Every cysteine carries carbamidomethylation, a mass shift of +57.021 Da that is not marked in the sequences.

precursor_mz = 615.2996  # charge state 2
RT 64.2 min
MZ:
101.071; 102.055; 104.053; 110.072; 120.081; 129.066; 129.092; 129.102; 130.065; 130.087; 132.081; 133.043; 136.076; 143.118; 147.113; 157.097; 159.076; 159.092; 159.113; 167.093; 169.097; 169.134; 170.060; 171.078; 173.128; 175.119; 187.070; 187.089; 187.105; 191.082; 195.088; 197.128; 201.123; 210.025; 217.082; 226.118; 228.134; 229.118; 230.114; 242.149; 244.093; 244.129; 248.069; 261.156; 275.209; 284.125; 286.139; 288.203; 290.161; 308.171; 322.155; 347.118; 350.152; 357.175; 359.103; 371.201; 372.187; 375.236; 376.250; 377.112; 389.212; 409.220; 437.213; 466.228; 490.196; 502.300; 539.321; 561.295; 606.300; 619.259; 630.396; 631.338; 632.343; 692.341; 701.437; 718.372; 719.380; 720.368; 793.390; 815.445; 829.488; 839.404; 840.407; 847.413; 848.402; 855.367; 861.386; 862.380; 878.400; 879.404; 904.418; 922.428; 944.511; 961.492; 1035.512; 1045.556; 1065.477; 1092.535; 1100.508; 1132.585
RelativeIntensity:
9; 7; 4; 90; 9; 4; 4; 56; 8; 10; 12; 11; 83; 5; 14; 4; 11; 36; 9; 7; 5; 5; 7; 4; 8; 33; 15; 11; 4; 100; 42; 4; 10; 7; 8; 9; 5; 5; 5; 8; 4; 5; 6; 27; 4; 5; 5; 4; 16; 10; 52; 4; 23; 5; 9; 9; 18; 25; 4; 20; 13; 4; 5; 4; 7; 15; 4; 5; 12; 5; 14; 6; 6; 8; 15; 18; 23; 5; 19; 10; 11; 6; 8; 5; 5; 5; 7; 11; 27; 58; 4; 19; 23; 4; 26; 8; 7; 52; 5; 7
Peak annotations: 102.055 [imm. E], 104.053 [imm. M], 110.072 [imm. H], 167.093 [a2+], 175.119 [y1+], 195.088 [b2+], 288.203 [y2+], 290.161 [b3-H2O+], 308.171 [b3+], 375.236 [y3+], 409.220 [a4+], 437.213 [b4+], 561.295 [y5+], 606.300 [p-H2O++], 692.341 [y6+], 793.390 [y7+], 855.367 [b8+], 904.418 [y8-H2O+], 922.428 [y8+], 1035.512 [y9+], 1092.535 [y10+]
ID: HGLETMADSLR
Confidence: 99%
Elemental formula: C50H84N16O18S | Theoretical neutral mass: 1228.5870 Da | Cleavages seen: 9 of 10 | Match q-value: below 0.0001 | Neutral mass: 1228.585 Da
Further peaks fit a co-eluting peptide: YWCSELQNK (2+), giving 147.113 [y1+], 261.156 [y2+], 350.152 [b2+], 389.212 [y3+], 502.300 [y4+], 631.338 [y5+], 718.372 [y6+], 878.400 [y7+]

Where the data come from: The biological material was derived from Dreissena rostriformis bugensis. Recorded for this sample: material: digestive gland. The digest was prepared with trypsin. MS used: Q Exactive HF-X.